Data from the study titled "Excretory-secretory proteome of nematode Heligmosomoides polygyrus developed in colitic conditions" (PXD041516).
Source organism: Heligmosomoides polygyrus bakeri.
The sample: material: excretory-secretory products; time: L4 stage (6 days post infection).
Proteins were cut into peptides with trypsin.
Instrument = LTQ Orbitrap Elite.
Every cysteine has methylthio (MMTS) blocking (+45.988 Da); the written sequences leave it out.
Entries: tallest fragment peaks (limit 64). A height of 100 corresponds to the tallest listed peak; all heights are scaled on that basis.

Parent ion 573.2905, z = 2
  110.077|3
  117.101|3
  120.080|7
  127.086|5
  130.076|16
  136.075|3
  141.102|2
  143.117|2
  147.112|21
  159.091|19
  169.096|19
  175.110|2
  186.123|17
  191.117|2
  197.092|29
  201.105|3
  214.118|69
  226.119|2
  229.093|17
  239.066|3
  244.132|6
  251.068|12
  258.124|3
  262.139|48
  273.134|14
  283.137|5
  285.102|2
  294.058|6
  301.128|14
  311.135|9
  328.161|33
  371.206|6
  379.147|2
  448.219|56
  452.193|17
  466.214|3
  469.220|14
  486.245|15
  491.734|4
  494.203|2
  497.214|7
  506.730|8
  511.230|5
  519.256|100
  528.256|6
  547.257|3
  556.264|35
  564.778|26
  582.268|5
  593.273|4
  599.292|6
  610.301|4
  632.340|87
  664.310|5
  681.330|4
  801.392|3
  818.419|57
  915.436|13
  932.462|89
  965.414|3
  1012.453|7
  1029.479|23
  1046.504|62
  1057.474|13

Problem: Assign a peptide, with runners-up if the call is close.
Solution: VNNWLAWDK
ID confidence: 99%
Close rivals: -

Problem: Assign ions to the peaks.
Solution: {"147.11": "y1", "159.09": "W immonium", "186.12": "a2", "197.09": "b2-NH3", "214.12": "b2", "229.09": "NN internal", "244.13": "y2-H2O", "258.12": "AW internal", "262.14": "y2", "273.13": "NW-CO internal", "301.13": "NW internal", "311.14": "b3-NH3", "328.16": "b3", "371.21": "WLA internal", "448.22": "y3", "497.21": "b4-NH3", "519.26": "y4", "528.26": "NNWL internal", "564.78": "precursor-NH3++", "610.30": "b5-NH3", "632.34": "y5", "681.33": "b6-NH3", "801.39": "y6-NH3", "818.42": "y6", "915.44": "y7-NH3", "932.46": "y7", "1029.48": "y8-NH3", "1046.50": "y8"}

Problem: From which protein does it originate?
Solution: PGM_PMM_I domain-containing protein (HPBE_LOCUS8472, A0A183FM79), residues 13 to 21.

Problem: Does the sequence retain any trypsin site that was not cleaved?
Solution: Missed sites: 0.